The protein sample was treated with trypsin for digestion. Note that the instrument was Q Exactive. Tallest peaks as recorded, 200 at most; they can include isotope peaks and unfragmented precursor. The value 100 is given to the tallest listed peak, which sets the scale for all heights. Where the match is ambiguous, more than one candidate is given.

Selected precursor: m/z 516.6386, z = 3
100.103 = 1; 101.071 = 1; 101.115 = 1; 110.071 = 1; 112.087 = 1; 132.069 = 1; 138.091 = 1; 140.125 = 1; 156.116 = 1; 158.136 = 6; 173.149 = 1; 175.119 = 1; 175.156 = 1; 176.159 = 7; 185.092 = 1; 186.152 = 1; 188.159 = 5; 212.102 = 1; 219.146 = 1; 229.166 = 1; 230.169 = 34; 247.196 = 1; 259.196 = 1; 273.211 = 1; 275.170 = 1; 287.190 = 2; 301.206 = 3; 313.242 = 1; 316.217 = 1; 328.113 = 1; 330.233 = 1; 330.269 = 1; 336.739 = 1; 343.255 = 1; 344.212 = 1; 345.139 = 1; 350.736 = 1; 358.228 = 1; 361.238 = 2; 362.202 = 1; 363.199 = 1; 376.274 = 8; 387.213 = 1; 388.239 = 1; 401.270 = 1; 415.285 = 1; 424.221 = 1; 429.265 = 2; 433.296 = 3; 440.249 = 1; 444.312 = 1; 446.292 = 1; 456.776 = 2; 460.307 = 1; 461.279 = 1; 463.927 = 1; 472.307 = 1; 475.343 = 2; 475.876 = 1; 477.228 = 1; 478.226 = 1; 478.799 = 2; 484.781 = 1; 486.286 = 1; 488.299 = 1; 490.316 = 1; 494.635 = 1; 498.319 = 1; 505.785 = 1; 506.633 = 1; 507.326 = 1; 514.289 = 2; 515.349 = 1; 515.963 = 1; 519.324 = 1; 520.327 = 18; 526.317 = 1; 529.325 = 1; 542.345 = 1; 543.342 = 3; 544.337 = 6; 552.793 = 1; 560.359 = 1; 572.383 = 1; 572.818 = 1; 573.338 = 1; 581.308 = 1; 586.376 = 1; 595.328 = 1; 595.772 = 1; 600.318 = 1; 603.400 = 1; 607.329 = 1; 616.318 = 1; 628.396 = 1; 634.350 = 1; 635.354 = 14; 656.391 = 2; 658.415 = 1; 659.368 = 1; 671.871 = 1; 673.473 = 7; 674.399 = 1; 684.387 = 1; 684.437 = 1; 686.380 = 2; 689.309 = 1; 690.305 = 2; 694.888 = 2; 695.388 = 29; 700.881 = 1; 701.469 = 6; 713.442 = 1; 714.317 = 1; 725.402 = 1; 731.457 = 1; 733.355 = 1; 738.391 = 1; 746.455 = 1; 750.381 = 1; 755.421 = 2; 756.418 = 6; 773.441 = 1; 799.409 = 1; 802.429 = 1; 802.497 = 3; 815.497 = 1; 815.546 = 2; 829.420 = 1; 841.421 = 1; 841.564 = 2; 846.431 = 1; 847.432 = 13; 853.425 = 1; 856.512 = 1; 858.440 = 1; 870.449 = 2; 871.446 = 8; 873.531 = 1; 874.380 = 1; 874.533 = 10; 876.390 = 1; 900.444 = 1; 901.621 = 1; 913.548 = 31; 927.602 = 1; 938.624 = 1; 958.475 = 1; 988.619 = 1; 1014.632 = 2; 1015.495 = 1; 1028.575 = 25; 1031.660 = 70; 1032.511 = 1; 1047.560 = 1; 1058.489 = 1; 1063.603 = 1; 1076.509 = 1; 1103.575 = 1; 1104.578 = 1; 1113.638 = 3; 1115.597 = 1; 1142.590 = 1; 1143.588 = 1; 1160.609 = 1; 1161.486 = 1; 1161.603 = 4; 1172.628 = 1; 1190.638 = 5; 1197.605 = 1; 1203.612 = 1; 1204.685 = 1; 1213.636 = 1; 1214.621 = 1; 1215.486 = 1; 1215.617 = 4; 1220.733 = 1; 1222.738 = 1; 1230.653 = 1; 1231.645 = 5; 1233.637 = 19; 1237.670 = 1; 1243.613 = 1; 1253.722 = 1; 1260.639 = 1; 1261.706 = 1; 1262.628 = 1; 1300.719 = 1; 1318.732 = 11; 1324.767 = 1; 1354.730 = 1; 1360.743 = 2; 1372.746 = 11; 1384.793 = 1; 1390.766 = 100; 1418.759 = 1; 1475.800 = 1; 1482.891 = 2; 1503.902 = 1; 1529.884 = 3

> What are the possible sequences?
  (tmt)-GGK(tmt)PDDSGK(tmt) | secure

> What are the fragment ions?
230.169 intact tag; 913.548 b5; 1028.575 b6; 520.327 y3; 635.354 y4; 847.432 y6; 376.274 y1; 673.473 a3; 701.469 b3; 433.296 y2; 287.190 b1; 1261.706 y8; 1172.628 b8; 750.381 y5; 1204.685 y7; 344.212 b2; 259.196 a1; 424.221 y6++; 1115.597 b7; 415.285 y2-H2O; 733.355 y5-NH3; 829.420 y6-H2O; 316.217 a2; 684.437 b3-NH3; 505.785 b6-H2O++; 328.113 internal PDD

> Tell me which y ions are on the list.
y1, y2, y3, y4, y5, y6, y7 and y8.

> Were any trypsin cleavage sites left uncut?
There are none.

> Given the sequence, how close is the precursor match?
The calculated m/z is 516.6381, so the error is +1.0 ppm.